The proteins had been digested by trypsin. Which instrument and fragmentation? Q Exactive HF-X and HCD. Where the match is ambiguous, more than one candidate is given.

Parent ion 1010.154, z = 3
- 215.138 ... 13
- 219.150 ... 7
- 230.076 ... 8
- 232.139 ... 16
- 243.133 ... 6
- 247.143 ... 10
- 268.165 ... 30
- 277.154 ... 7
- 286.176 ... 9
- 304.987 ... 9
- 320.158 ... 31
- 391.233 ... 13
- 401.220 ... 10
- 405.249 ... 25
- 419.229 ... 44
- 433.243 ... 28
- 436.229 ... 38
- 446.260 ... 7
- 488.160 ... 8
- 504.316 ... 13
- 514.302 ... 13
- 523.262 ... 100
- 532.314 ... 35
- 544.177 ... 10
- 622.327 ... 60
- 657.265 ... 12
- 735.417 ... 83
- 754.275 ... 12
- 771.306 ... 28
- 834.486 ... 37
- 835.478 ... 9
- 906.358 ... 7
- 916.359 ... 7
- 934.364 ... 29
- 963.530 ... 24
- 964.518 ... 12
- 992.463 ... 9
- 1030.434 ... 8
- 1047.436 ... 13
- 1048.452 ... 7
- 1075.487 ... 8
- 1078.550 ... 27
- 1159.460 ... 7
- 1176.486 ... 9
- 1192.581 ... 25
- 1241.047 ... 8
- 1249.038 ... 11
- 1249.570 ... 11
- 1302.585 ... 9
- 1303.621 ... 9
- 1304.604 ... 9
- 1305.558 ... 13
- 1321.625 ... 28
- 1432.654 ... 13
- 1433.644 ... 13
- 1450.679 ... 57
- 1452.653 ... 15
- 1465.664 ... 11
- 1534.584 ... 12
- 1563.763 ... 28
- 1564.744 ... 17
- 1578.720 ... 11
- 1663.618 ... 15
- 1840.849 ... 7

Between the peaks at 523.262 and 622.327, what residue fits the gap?
For a gap of 99.065, the match is valine (V), with residue mass 99.068.

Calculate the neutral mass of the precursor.
Taking the proton mass 1.00728 off the m/z and then multiplying by 3 gives 3027.440 Da.

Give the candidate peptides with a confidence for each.
ITAFVPNDGC[+57.0215]LNYIEENDEVLVSGFGR
Confidence: near certain

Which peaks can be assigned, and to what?
523.262 (y5), 735.417 (y7), 622.327 (y6), 1450.679 (y13), 419.229 (internal TAFV), 436.229 (y4), 834.486 (y8), 532.314 (b5), 320.158 (internal TAF), 268.165 (b3-H2O), 1321.625 (y12), 433.243 (b4), 1563.763 (y14), 1078.550 (y10), 405.249 (a4), 1192.581 (y11), 963.530 (y9), 232.139 (y2), 1433.644 (y13-NH3), 514.302 (b5-H2O), 1432.654 (y13-H2O), 504.316 (a5), 215.138 (b2), 657.265 (internal PNDGC[+57.0215]L), 1465.664 (b13), 544.177 (internal PNDGC[+57.0215]), 247.143 (internal FV), 1304.604 (y12-NH3), 286.176 (b3), 1303.621 (y12-H2O), 488.160 (internal EEND), 230.076 (internal ND), 1075.487 (b10), 277.154 (internal YI), 219.150 (internal FV-CO), 1840.849 (y16), 243.133 (internal IE)